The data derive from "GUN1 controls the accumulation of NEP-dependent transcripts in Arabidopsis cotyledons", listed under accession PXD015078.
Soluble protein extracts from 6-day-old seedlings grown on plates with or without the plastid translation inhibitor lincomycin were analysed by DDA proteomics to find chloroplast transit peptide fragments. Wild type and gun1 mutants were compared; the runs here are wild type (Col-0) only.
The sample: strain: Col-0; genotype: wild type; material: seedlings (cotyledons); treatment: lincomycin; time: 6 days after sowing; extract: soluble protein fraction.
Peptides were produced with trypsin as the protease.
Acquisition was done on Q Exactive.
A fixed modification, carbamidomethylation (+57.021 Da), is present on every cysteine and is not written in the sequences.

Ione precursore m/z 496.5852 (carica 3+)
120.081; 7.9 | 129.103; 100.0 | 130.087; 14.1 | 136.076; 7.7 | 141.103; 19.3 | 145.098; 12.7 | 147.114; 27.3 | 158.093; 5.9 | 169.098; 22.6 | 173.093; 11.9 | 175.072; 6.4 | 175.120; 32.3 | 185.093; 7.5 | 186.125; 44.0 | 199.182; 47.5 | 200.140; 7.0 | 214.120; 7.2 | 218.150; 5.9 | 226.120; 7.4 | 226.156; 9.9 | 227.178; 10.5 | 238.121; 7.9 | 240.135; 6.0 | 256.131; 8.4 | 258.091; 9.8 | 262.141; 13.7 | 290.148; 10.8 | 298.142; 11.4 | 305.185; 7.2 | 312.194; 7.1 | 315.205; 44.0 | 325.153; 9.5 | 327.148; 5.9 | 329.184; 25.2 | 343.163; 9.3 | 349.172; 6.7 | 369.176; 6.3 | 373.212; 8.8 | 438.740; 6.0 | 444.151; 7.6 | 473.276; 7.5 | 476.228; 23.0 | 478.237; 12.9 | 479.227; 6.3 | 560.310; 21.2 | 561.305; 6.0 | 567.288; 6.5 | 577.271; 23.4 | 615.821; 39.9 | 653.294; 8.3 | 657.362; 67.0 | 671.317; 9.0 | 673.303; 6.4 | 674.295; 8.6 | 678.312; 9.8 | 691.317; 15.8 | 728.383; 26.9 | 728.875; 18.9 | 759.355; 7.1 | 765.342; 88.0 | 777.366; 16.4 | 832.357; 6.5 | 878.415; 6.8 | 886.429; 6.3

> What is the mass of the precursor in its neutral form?
The m/z less the proton mass (1.00728), all multiplied by 3, is 1486.734 Da.

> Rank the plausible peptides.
{"ATSSPASSAAPSSAPAK": "very high, 99%"}

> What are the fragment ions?
147.114 y1 +K; 218.150 y2 +A; 315.205 y3 +P; 473.276 y5 +SA; 560.310 y6 +S; 657.362 y7 +P; 329.184 y7++; 173.093 b2 +AT; 129.103 y1-H2O; 130.087 y1-NH3; 200.140 y2-H2O; 145.098 a2; 238.121 internal SPA-H2O; 240.135 internal AAP; 256.131 internal SPA; 343.163 internal SSPA

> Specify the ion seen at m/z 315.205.
The ion y3 gives the peak at m/z 315.205; it corresponds to the last 3 residues (PAK), charge 1+.